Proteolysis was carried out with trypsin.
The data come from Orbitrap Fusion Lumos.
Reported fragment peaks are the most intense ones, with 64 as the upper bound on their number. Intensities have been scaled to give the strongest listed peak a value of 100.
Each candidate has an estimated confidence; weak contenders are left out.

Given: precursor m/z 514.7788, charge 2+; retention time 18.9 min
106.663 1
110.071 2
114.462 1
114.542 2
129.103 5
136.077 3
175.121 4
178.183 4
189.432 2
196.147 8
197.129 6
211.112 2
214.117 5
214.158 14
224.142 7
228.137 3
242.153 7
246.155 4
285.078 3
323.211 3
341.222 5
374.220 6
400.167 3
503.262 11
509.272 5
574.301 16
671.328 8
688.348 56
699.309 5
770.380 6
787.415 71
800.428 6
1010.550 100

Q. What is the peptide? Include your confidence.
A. {"QLVNAEQAR": 0.99}

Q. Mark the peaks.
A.
y1+ 175.121
a2+ 214.158
b2-H2O+ 224.142
b2+ 242.153
b3-H2O+ 323.211
b3+ 341.222
y3+ 374.220
y4+ 503.262
y5+ 574.301
y6+ 688.348
y7+ 787.415

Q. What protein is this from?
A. LD25575p (P58IPK, Q9VHA8), residues 274 to 282.

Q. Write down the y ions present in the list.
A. y1, y3, y4, y5, y6 and y7.

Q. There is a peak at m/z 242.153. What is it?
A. m/z: 242.153 | Ion: b2+ | Description: the first 2 residues (QL), charge 1+